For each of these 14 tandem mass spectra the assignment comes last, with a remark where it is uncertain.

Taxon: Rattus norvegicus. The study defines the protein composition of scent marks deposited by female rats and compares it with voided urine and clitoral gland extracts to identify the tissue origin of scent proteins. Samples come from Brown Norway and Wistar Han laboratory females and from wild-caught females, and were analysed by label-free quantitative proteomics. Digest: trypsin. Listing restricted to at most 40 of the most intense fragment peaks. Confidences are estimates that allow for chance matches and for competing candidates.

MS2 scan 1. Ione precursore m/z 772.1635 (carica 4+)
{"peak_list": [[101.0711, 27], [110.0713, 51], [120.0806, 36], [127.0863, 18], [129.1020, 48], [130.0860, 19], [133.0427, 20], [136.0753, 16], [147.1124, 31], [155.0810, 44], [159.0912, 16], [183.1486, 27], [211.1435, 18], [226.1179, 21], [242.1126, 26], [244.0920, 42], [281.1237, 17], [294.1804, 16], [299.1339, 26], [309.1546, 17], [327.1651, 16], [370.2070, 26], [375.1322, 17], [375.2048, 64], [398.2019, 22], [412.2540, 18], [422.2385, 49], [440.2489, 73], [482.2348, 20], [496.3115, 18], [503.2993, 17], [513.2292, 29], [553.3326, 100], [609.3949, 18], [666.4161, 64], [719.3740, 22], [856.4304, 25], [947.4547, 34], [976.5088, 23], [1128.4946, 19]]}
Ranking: {"[Carbamidomethyl]-APTIILPLPGSGVDQLC[Carbamidomethyl]VDILHSEKPMK": "possible, 40%", "other": "possible, 60%"}
Peaks accounted for: 147.1124 is y1, 375.2048 is y3, 503.2993 is y4, 719.3740 is y6, 856.4304 is y7, 226.1179 is b2, 327.1651 is b3, 440.2489 is b4, 553.3326 is b5, 666.4161 is b6, 129.1020 is y1-H2O, 130.0860 is y1-NH3, 309.1546 is b3-H2O, 422.2385 is b4-H2O, 101.0711 is a1, 412.2540 is a4, 127.0863 is internal-PG-CO, 155.0810 is internal-PG, 183.1486 is internal-LP-CO, 211.1435 is internal-LP, 242.1126 is internal-PGS, 244.0920 is internal-DQ, 299.1339 is internal-PGSG, 375.1322 is internal-C[Carbamidomethyl]VD, 398.2019 is internal-PGSGV, 482.2348 is internal-HSEK, 513.2292 is internal-PGSGVD, 110.0713 is H immonium, 133.0427 is C(cam) immonium

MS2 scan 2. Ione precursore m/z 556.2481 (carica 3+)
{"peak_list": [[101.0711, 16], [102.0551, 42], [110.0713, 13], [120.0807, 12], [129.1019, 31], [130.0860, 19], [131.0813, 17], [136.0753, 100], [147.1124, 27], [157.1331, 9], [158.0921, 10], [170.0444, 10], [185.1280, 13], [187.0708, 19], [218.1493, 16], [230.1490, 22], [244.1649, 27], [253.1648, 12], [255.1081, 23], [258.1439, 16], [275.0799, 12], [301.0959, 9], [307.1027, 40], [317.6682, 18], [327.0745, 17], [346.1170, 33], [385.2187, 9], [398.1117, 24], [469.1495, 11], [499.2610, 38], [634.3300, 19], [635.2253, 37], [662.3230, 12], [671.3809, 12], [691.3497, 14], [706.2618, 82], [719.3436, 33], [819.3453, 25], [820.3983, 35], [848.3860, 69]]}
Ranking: {"LRDNYGELAD[Dehydrated]C[Carbamidomethyl]C[Carbamidomethyl]AK": "probable, 90%"}
Modifications: dehydration on D10, carbamidomethylation on C11 and carbamidomethylation on C12 | Precursor mass error: -0.9 ppm | Intensity explained: 63% | Cleavages seen: 9 of 13
Peaks accounted for: 147.1124 is y1, 218.1493 is y2, 635.2253 is y5, 706.2618 is y6, 819.3453 is y7, 385.2187 is b3, 499.2610 is b4, 662.3230 is b5, 719.3436 is b6, 848.3860 is b7, 129.1019 is y1-H2O, 130.0860 is y1-NH3, 253.1648 is b2-NH3, 634.3300 is a5, 691.3497 is a6, 157.1331 is internal-LA-CO, 185.1280 is internal-LA, 187.0708 is internal-GE, 102.0551 is E immonium, 136.0753 is Y immonium

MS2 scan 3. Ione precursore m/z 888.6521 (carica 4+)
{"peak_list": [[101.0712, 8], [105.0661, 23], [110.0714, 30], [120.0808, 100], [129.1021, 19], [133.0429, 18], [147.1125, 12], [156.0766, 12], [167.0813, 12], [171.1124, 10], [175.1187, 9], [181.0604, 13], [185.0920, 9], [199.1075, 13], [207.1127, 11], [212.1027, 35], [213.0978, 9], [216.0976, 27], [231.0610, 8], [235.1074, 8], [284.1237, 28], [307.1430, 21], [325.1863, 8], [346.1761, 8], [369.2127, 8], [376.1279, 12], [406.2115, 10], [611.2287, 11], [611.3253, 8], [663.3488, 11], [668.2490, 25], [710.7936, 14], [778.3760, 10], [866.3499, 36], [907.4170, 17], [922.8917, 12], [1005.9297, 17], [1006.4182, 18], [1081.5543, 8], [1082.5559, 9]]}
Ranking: {"SQC[Carbamidomethyl]LAEIEHDNIPADLPSIAADFVEDKEVC[Carbamidomethyl]K and a calcium ion in place of two protons (+37.947 Da), position not fixed by the fragments": "possible, 40%", "other": "possible, 60%"}
Peaks accounted for: 147.1125 is y1, 307.1430 is y2, 406.2115 is y3, 663.3488 is y5, 778.3760 is y6, 907.4170 is y7, 216.0976 is b2, 376.1279 is b3, 611.2287 is b10²⁺, 668.2490 is b11²⁺, 866.3499 is b15²⁺, 922.8917 is b16²⁺, 129.1021 is y1-H2O, 1005.9297 is b18-H2O²⁺, 1006.4182 is b18-NH3²⁺, 167.0813 is internal-PS-H2O, 185.0920 is internal-PS, 284.1237 is internal-PAD, 325.1863 is internal-NIP, 369.2127 is internal-PSIA, 101.0712 is Q immonium, 110.0714 is H immonium, 120.0808 is F immonium, 133.0429 is C(cam) immonium

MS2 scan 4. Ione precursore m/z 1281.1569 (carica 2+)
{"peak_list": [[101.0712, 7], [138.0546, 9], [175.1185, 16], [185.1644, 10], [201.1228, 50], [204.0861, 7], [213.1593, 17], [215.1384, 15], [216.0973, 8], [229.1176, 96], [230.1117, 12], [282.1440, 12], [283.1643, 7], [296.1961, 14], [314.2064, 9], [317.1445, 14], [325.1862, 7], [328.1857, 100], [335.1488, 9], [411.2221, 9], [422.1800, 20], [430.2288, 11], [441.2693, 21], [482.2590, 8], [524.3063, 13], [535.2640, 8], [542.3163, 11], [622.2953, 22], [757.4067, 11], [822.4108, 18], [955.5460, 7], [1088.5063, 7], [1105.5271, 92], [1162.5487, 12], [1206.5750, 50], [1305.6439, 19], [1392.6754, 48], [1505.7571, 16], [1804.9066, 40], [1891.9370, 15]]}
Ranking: {"DIVLTQSPTTLSVTPGETVSLSC[Carbamidomethyl]R": "confident, 99%"}
Modifications: carbamidomethylation on C23 | Precursor mass error: -2.4 ppm | Intensity explained: 91% | Cleavages seen: 17 of 23
Peaks accounted for: 175.1185 is y1, 335.1488 is y2, 422.1800 is y3, 535.2640 is y4, 622.2953 is y5, 822.4108 is y7, 1105.5271 is y10, 1206.5750 is y11, 1305.6439 is y12, 1392.6754 is y13, 1505.7571 is y14, 1804.9066 is y17, 1891.9370 is y18, 229.1176 is b2, 328.1857 is b3, 441.2693 is b4, 542.3163 is b5, 757.4067 is b7, 1088.5063 is y10-NH3, 524.3063 is b5-H2O, 201.1228 is a2, 185.1644 is internal-IV-CO, 213.1593 is internal-IV, 215.1384 is internal-LT, 216.0973 is internal-QS, 230.1117 is internal-TQ, 296.1961 is internal-VLT-H2O, 314.2064 is internal-VLT, 317.1445 is internal-TQS, 430.2288 is internal-LTQS, 101.0712 is Q immonium

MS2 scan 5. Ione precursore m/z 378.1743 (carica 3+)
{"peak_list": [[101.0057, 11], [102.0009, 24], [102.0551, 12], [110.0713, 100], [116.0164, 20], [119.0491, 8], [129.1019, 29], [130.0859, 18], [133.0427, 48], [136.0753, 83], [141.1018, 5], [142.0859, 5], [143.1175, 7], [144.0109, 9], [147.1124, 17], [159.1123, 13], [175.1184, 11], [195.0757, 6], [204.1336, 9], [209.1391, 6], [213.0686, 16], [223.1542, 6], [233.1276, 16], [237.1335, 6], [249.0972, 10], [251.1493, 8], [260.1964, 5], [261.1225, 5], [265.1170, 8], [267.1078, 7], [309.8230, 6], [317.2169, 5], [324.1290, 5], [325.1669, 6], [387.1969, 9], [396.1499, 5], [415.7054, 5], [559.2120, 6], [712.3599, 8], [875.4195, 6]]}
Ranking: {"C[Carbamidomethyl]PYEEH[Carbamidomethyl]IK": "possible, 45%", "C[Carbamidomethyl]PYEE[Carbamidomethyl]HIK": "unlikely, 15%", "C[Carbamidomethyl]PYE[Carbamidomethyl]EHIK": "unlikely, 15%", "other": "unlikely, 25%"}
The fragments leave the site open.
Peaks accounted for for the first candidate: 147.1124 is y1, 260.1964 is y2, 712.3599 is y5, 875.4195 is y6, 129.1019 is y1-H2O, 130.0859 is y1-NH3, 133.0427 is a1, 233.1276 is internal-PY-CO, 261.1225 is internal-PY, 324.1290 is internal-EH[Carbamidomethyl], 102.0551 is E immonium, 110.0713 is H immonium, 136.0753 is Y immonium

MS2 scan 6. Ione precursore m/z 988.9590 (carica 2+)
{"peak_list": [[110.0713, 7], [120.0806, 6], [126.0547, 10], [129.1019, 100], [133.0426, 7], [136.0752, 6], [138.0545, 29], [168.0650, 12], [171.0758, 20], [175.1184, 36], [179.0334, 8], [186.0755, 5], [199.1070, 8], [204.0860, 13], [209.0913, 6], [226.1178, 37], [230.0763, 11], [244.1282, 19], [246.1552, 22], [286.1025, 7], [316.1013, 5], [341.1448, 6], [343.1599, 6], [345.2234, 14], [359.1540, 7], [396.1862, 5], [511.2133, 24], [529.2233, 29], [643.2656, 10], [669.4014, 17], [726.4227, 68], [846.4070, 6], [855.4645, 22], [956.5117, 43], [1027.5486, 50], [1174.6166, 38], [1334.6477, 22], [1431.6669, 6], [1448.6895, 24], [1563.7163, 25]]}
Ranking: {"[Formyl]-AADKDNC[Carbamidomethyl]FATEGPNLVAR": "probable, 90%"}
Modifications: formylation on the N-terminus and carbamidomethylation on C7 | Precursor mass error: -1.2 ppm | Intensity explained: 64% | Cleavages seen: 14 of 17
Peaks accounted for: 175.1184 is y1, 246.1552 is y2, 345.2234 is y3, 669.4014 is y6, 726.4227 is y7, 855.4645 is y8, 956.5117 is y9, 1027.5486 is y10, 1174.6166 is y11, 1334.6477 is y12, 1448.6895 is y13, 1563.7163 is y14, 846.4070 is y15²⁺, 171.0758 is b2, 286.1025 is b3, 529.2233 is b5, 643.2656 is b6, 1431.6669 is y13-NH3, 396.1862 is b4-H2O, 230.0763 is internal-DN, 244.1282 is internal-DK, 359.1540 is internal-DKD, 120.0806 is F immonium, 133.0426 is C(cam) immonium

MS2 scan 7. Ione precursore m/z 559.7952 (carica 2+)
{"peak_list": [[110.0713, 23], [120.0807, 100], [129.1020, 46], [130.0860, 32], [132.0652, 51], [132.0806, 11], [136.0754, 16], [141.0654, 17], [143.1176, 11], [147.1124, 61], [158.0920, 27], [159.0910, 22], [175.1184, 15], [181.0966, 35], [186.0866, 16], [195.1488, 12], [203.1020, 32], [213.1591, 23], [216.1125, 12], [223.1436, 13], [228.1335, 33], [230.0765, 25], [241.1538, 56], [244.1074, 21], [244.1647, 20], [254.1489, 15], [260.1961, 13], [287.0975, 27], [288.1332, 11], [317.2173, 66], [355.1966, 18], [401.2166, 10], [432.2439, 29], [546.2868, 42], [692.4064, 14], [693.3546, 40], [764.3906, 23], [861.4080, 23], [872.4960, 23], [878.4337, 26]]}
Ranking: {"[Formyl]-VINAFNDGLK": "probable, 85%", "other": "unlikely, 15%"}
Modifications: formylation on the N-terminus | Precursor mass error: -0.8 ppm | Intensity explained: 67% | Cleavages seen: 8 of 9
Peaks accounted for: 147.1124 is y1, 260.1961 is y2, 317.2173 is y3, 432.2439 is y4, 546.2868 is y5, 693.3546 is y6, 764.3906 is y7, 878.4337 is y8, 241.1538 is b2, 355.1966 is b3, 129.1020 is y1-H2O, 130.0860 is y1-NH3, 861.4080 is y8-NH3, 223.1436 is b2-H2O, 213.1591 is a2, 158.0920 is internal-NA-CO, 186.0866 is internal-NA, 228.1335 is internal-IN, 230.0765 is internal-ND, 287.0975 is internal-NDG, 120.0807 is F immonium

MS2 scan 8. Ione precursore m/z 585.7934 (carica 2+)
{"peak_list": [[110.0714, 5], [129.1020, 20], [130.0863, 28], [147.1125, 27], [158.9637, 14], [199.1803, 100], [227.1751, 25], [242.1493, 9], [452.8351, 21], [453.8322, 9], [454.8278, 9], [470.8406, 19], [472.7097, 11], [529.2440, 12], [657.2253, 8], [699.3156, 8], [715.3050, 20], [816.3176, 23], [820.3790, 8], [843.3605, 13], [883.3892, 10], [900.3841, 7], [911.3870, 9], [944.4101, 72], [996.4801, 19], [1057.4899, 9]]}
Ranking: {"LITQGESC[Carbamidomethyl]LK plus a sodium ion in place of a proton (+21.982 Da), site not determined": "probable, 90%"}
Peaks accounted for: 147.1125 is y1, 715.3050 is y6, 843.3605 is y7, 944.4101 is y8, 472.7097 is y8²⁺, 1057.4899 is y9, 529.2440 is y9²⁺, 227.1751 is b2, 911.3870 is b8, 129.1020 is y1-H2O, 130.0863 is y1-NH3, 199.1803 is a2, 883.3892 is a8

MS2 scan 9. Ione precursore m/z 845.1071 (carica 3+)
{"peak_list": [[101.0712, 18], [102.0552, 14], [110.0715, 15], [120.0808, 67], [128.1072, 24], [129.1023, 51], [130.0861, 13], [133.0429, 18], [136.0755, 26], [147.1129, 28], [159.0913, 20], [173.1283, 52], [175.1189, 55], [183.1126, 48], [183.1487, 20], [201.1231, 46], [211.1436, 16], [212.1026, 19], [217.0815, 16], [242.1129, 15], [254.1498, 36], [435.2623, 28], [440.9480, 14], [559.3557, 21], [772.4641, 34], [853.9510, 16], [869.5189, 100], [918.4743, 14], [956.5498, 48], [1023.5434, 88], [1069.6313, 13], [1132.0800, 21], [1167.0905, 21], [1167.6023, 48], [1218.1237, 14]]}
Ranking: {"VTASEPLETLGSEGALSPGGVASLLR with a sodium ion in place of a proton (+21.982 Da); the site is not settled": "possible, 40%", "other": "possible, 60%"}
Peaks accounted for: 175.1189 is y1, 559.3557 is y5, 772.4641 is y8, 869.5189 is y9, 435.2623 is y9²⁺, 956.5498 is y10, 1069.6313 is y11, 853.9510 is y18²⁺, 918.4743 is y19²⁺, 1023.5434 is y21²⁺, 1167.0905 is y24²⁺, 201.1231 is b2, 183.1126 is b2-H2O, 254.1498 is b3-H2O, 173.1283 is a2, 183.1487 is internal-PL-CO, 211.1436 is internal-PL, 212.1026 is internal-PGG, 217.0815 is internal-SE, 242.1129 is internal-SPG, 102.0552 is E immonium, 1167.6023 is y24²⁺ isotope

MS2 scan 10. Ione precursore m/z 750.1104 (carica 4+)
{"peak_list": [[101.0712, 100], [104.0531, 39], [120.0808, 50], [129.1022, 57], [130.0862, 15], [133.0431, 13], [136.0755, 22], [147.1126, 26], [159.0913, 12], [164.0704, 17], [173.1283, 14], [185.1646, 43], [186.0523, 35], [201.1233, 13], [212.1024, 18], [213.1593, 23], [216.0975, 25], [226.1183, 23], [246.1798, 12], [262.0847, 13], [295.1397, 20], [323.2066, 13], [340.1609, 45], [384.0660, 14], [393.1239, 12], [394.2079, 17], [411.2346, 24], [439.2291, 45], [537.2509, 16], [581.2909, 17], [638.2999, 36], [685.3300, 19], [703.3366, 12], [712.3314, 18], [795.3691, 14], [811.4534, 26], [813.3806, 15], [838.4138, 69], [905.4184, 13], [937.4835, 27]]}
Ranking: {"[Carbamidomethyl]-GPQVYTMAPPKEEMTQSQVSITC[Carbamidomethyl]MVK": "possible, 40%", "other": "possible, 60%"}
Peaks accounted for: 147.1126 is y1, 246.1798 is y2, 537.2509 is y4, 638.2999 is y5, 838.4138 is y7, 937.4835 is y8, 212.1024 is b2, 340.1609 is b3, 439.2291 is b4, 703.3366 is b6, 905.4184 is b8, 129.1022 is y1-H2O, 130.0862 is y1-NH3, 685.3300 is b6-H2O, 411.2346 is a4, 323.2066 is internal-PPK, 393.1239 is internal-TC[Carbamidomethyl]M, 581.2909 is internal-PPKEE, 712.3314 is internal-PPKEEM, 101.0712 is Q immonium, 104.0531 is M immonium, 133.0431 is C(cam) immonium, 136.0755 is Y immonium

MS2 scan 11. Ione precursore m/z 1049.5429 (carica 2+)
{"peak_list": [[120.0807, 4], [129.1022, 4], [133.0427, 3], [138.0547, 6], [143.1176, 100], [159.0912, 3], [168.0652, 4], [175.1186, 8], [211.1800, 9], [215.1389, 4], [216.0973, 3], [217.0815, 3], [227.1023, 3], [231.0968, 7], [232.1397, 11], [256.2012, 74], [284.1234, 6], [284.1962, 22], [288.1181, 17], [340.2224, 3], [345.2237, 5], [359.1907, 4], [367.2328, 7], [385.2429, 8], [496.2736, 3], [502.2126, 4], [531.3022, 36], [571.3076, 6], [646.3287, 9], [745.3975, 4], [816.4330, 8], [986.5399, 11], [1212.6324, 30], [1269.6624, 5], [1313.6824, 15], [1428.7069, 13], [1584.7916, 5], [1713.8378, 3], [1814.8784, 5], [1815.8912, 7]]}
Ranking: {"[Carbamidomethyl]-LITEGVDTPEGLAVDWIGR": "likely, 65%", "other": "unlikely, 35%"}
Peaks accounted for: 175.1186 is y1, 232.1397 is y2, 345.2237 is y3, 531.3022 is y4, 646.3287 is y5, 745.3975 is y6, 816.4330 is y7, 986.5399 is y9, 1212.6324 is y11, 1313.6824 is y12, 1428.7069 is y13, 1584.7916 is y15, 1713.8378 is y16, 1814.8784 is y17, 284.1962 is b2, 385.2429 is b3, 571.3076 is b5, 367.2328 is b3-H2O, 496.2736 is b4-H2O, 143.1176 is a1, 256.2012 is a2, 215.1389 is internal-IT, 217.0815 is internal-DT, 227.1023 is internal-PE, 231.0968 is internal-TE, 284.1234 is internal-PEG, 288.1181 is internal-TEG, 159.0912 is W immonium, 1815.8912 is y17 isotope

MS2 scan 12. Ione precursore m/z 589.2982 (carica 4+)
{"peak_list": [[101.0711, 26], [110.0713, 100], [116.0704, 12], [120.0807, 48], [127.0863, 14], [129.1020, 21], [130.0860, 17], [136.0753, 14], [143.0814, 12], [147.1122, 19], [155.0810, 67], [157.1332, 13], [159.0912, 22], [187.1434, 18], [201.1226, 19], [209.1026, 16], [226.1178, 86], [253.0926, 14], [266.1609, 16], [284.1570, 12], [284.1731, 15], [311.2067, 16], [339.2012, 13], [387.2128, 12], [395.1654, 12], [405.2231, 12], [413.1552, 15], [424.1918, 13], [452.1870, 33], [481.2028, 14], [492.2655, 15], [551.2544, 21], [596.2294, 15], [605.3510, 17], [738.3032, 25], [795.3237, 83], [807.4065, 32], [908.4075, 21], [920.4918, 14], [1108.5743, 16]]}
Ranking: {"AADH[Carbamidomethyl]VEDLPGALSTLSDLHAHK": "possible, 50%", "AAD[Carbamidomethyl]HVEDLPGALSTLSDLHAHK": "unlikely, 10%", "[Carbamidomethyl]-AADHVEDLPGALSTLSDLHAHK": "unlikely, 5%", "other": "unlikely, 35%"}
The fragments leave the site open.
Peaks accounted for for the first candidate: 147.1122 is y1, 284.1731 is y2, 492.2655 is y4, 605.3510 is y5, 807.4065 is y7, 920.4918 is y8, 1108.5743 is y10, 143.0814 is b2, 452.1870 is b4, 551.2544 is b5, 795.3237 is b7, 908.4075 is b8, 129.1020 is y1-H2O, 130.0860 is y1-NH3, 266.1609 is y2-H2O, 424.1918 is a4, 127.0863 is internal-PG-CO, 155.0810 is internal-PG, 201.1226 is internal-LS, 209.1026 is internal-HA, 226.1178 is internal-PGA, 339.2012 is internal-LPGA, 110.0713 is H immonium

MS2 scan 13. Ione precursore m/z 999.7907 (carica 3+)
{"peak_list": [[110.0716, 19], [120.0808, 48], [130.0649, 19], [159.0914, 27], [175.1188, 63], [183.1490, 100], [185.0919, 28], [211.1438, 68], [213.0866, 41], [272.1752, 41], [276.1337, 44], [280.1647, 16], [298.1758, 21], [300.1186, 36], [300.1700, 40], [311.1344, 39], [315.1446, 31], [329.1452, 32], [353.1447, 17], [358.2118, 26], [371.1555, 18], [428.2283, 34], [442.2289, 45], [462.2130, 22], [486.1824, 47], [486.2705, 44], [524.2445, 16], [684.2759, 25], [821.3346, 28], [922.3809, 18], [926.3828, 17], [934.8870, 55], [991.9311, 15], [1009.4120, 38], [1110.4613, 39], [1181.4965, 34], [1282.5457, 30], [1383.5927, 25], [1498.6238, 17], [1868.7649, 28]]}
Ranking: {"[Carbamyl]-TSPIFQWLIPDSADTTATSTHC[Carbamidomethyl]AYDR": "probable, 90%"}
Modifications: carbamylation on the N-terminus and carbamidomethylation on C22 | Precursor mass error: -3.6 ppm | Intensity explained: 96% | Cleavages seen: 14 of 25
Peaks accounted for: 175.1188 is y1, 524.2445 is y4, 684.2759 is y5, 821.3346 is y6, 922.3809 is y7, 1009.4120 is y8, 1110.4613 is y9, 1181.4965 is y10, 1282.5457 is y11, 1383.5927 is y12, 1498.6238 is y13, 1868.7649 is y17, 934.8870 is y17²⁺, 329.1452 is b3, 442.2289 is b4, 926.3828 is y17-NH3²⁺, 311.1344 is b3-H2O, 183.1490 is internal-PI-CO, 185.0919 is internal-SP, 211.1438 is internal-PI, 213.0866 is internal-PD, 272.1752 is internal-WL-CO, 276.1337 is internal-FQ, 280.1647 is internal-SPI-H2O, 298.1758 is internal-SPI, 300.1186 is internal-PDS, 300.1700 is internal-WL, 315.1446 is internal-QW, 358.2118 is internal-PIF, 371.1555 is internal-PDSA, 428.2283 is internal-QWL, 462.2130 is internal-FQW, 486.1824 is internal-PDSAD, 486.2705 is internal-PIFQ, 110.0716 is H immonium, 120.0808 is F immonium, 159.0914 is W immonium

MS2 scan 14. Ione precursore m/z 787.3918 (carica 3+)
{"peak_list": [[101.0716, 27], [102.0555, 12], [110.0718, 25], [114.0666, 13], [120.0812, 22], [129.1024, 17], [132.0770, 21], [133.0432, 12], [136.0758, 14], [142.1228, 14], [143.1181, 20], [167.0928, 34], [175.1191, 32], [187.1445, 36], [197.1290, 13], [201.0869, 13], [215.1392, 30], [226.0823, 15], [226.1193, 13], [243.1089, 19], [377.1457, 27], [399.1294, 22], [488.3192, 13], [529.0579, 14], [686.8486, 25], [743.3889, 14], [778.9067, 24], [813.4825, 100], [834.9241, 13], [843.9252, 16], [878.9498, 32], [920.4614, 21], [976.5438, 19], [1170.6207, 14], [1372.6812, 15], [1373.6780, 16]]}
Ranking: {"LTNQM[Oxidation]AEAISDH[Carbamidomethyl]YPVEVTLR": "likely, 70%", "other": "unlikely, 30%"}
Peaks accounted for: 175.1191 is y1, 488.3192 is y4, 813.4825 is y7, 976.5438 is y8, 1170.6207 is y9, 1372.6812 is y11, 686.8486 is y11²⁺, 743.3889 is y12²⁺, 778.9067 is y13²⁺, 878.9498 is y15²⁺, 215.1392 is b2, 197.1290 is b2-H2O, 187.1445 is a2, 201.0869 is internal-AE, 243.1089 is internal-NQ, 101.0716 is Q immonium, 102.0555 is E immonium, 110.0718 is H immonium, 136.0758 is Y immonium, 1373.6780 is y11 isotope